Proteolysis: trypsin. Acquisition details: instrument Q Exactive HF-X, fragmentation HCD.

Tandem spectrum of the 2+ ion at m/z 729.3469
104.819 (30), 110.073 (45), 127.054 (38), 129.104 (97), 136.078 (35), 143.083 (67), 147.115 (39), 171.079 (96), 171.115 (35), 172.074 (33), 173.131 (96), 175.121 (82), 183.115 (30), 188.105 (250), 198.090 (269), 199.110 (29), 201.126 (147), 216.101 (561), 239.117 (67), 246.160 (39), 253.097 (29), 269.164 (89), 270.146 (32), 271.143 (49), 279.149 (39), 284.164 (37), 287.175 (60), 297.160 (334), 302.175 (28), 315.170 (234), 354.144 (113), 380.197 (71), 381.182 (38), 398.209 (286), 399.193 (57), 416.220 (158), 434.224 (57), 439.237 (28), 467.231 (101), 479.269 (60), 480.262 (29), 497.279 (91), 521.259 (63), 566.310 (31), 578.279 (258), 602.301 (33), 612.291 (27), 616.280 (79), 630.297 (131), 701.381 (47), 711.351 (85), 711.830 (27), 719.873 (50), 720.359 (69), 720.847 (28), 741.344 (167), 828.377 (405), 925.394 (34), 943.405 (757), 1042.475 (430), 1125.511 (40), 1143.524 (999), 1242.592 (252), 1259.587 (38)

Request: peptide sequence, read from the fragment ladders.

The precursor at m/z 729.3469, charge 2+, has a neutral mass of 1456.679 Da.

y ions, from the C-terminus, starting at water plus a proton (19.018):
y1 175.121: +156.103 = R
y2 246.160: +71.039 = A
y4 434.224: +188.064 = a gap that could be G + M, or S + T
y5 521.259: +87.035 = S
y6 578.279: +57.020 = G
y7 741.344: +163.065 = Y
y8 828.377: +87.033 = S
y9 943.405: +115.028 = D
y10 1042.475: +99.070 = V
y11 1143.524: +101.049 = T
y12 1242.592: +99.068 = V
From the last y ion up to MH+: 215.09 = a gap that could be N + T, or Q + S

b series | from N-terminus | start H+ (1.007):
b2 216.101: +215.094 = a gap that could be N + T, or Q + S
b3 315.170: +99.069 = V
b4 416.220: +101.050 = T

These steps get as far as <215.094>VTVDSYGS<188.064>AR, leaving the gaps open.

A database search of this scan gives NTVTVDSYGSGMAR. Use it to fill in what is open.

215.094 Da is NT, whose residues add up to 215.091.
188.064 Da is GM, whose residues add up to 188.062.
Total: 1456.662 Da calculated, 1456.679 Da from the precursor.

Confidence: 0.99
What each peak is: 175.12 [y1 +R], 246.16 [y2 +A], 434.22 [y4 +GM], 521.26 [y5 +S], 578.28 [y6 +G], 741.34 [y7 +Y], 828.38 [y8 +S], 943.41 [y9 +D], 1042.48 [y10 +V], 1143.52 [y11 +T], 1242.59 [y12 +V], 216.10 [b2 +NT], 315.17 [b3 +V], 416.22 [b4 +T], 925.39 [y9-H2O], 1125.51 [y11-H2O], 198.09 [b2-H2O], 297.16 [b3-H2O], 398.21 [b4-H2O], 399.19 [b4-NH3], 497.28 [b5-H2O], 188.11 [a2], 287.18 [a3], 173.13 [internal-TV-CO], 183.12 [internal-TV-H2O], 201.13 [internal-TV], 284.16 [internal-TVT-H2O], 302.18 [internal-TVT], 136.08 [imm. Y]